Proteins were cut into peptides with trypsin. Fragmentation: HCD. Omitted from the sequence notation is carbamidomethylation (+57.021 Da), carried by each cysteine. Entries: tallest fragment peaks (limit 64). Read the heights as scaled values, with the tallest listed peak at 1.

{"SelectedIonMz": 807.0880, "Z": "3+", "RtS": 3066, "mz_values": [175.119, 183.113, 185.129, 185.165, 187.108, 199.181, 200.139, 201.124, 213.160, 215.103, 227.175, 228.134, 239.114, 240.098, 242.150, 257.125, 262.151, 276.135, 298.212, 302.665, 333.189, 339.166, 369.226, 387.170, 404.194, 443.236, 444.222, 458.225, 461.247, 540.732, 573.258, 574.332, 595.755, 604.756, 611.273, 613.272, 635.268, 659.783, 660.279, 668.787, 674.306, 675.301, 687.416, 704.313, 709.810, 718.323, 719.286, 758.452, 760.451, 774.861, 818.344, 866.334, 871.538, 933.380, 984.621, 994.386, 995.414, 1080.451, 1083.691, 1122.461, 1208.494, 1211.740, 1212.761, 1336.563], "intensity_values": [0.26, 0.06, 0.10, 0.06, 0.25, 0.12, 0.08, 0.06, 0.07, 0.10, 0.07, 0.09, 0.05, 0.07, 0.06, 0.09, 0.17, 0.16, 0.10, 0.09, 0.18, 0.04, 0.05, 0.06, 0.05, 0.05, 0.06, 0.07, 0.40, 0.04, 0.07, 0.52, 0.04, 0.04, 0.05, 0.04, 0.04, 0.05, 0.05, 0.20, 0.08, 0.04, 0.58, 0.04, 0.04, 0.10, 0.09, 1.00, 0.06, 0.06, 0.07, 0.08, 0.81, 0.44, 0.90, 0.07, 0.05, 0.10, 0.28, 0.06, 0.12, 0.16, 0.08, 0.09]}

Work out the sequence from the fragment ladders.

In neutral form, the 3+ precursor at m/z 807.0880 has a mass of 2418.242 Da.

With water plus a proton (19.018) as the starting point, the y ladder from the C-terminus reads:
y1 175.119: +156.101 = R
y2 262.151: +87.032 = S
y3 333.189: +71.038 = A
y4 461.247: +128.058 = Q
y5 574.332: +113.085 = L/I
y6 687.416: +113.084 = L/I
y7 758.452: +71.036 = A
y8 871.538: +113.086 = L/I
y9 984.621: +113.083 = L/I
y10 1083.691: +99.070 = V
y11 1211.740: +128.049 = Q
Last y ion to whole peptide (MH+): 1207.51 = a gap that this step does not resolve

b ions read from the N-terminal end; the starting point is a proton (1.007):
b2 215.103: +214.096 = a mass that would fit D + V
b4 458.225: +243.122 = a mass that would fit D + K, or R + S
b5 573.258: +115.033 = D
b6 674.306: +101.048 = T
b ion 933.380: +259.074 = a gap that this step does not resolve
b ion 1080.451: +147.071 = F
b ion 1336.563: +256.112 = maybe Q + Q

The complement of y 1211.740 lies 128.07 from b 1080.451: Q

So far the sequence reads [214.096 Da][243.122 Da]DT[259.074 Da]FQQVLLALLQASR, with masses in place of the unread parts. Mass does not tell L from I, so L stands for either.

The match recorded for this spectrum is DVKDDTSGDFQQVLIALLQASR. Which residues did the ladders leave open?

The gap of 214.096 is DV, calculated 214.095.
The gap of 243.122 is KD, calculated 243.122.
The gap of 259.074 is SGD, calculated 259.080.
Its calculated mass is 2418.239 Da, and the precursor gives 2418.242.

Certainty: secure
Labelled peaks: y1 = 175.119, int IA = 185.129, int VL-CO = 185.165, a2 = 187.108, int LI-CO = 199.181, int QV-CO = 200.139, int VL = 213.160, b2 = 215.103, int LI = 227.175, int QV = 228.134, int LQ = 242.150, int QQ = 257.125, y2 = 262.151, int FQ = 276.135, int LIA = 298.212, y3 = 333.189, int FQQ = 404.194, y4-H2O = 443.236, y4-NH3 = 444.222, b4 = 458.225, y4 = 461.247, b10++ = 540.732, b5 = 573.258, y5 = 574.332, b11-H2O++ = 595.755, b11++ = 604.756, b12-H2O++ = 659.783, b12-NH3++ = 660.279, b12++ = 668.787, b6 = 674.306, y6 = 687.416, b13-NH3++ = 709.810, b13++ = 718.323, y7 = 758.452, b14++ = 774.861, y8 = 871.538, b9 = 933.380, y9 = 984.621, b10 = 1080.451, y10 = 1083.691, y11 = 1211.740, b12 = 1336.563